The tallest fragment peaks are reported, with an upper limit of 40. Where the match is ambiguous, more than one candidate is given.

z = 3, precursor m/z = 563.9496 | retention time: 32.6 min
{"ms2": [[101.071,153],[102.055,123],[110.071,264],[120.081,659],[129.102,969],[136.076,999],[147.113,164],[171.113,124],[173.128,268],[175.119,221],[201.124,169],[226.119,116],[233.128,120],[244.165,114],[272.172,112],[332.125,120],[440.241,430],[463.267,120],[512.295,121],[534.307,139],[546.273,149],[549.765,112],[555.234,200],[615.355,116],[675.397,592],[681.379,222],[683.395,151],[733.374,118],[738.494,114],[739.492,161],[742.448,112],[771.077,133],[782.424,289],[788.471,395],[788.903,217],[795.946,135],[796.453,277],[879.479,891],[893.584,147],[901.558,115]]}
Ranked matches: {"YGQDFSIPTFAGMKK": 0.90}
Modified residues: none
Calculated monoisotopic mass: 1688.8232 Da
Error: +2.2 ppm
Intensity explained: 51%
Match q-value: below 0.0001
Source protein: Type I restriction enzyme endonuclease subunit (Amuc_1913, B2UNL0)
Residues: 631-645
Organism: Akkermansia muciniphila
Peak annotations:
ion	m/z
y(1)+	147.113
y(4)+	463.267
y(5)+	534.307
y(6)+	681.379
y(7)+	782.424
y(8)+	879.479
y(8)++	440.241
y(1)-H2O+	129.102
b(3)-NH3+	332.125
immonium Q	101.071
immonium F	120.081
immonium Y	136.076

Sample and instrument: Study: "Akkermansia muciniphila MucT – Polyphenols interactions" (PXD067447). The sample is from Akkermansia muciniphila ATCC BAA-835. Cell pellets lysed by sonication in Tris buffer, proteins reduced, alkylated and trypsin digested; peptides analysed by nanoLC-MS/MS on an nLC1000 with an Orbitrap Exploris 480. Conditions of this sample: strain: MucT (ATCC BAA-835); material: cells; medium: basal medium; treatment: vehicle control; time: 21 h. Enzymatic digestion was performed using trypsin. Instrument: Orbitrap Exploris 480; fragmentation: HCD.